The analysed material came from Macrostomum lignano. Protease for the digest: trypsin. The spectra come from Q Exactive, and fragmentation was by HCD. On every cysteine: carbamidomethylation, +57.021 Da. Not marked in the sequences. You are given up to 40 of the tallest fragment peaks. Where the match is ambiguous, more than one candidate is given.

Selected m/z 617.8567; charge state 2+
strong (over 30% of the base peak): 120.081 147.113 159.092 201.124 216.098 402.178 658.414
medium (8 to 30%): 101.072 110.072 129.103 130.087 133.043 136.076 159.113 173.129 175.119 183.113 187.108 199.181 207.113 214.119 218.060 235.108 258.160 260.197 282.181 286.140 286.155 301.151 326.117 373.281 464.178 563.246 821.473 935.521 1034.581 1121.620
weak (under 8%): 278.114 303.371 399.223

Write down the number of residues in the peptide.
11 amino acid residues.

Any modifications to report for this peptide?
The answer is no.

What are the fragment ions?
147.113 y1, 260.197 y2, 373.281 y3, 658.414 y6, 821.473 y7, 935.521 y8, 1034.581 y9, 1121.620 y10, 201.124 b2, 129.103 y1-H2O, 130.087 y1-NH3, 183.113 b2-H2O, 282.181 b3-H2O, 173.129 a2, 286.140 int GEV, 301.151 int SVN, 399.223 int GEVI, 464.178 int NYGE, 136.076 imm(Y)

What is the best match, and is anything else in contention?
ISVNYGEVIIK
Match confidence: 99%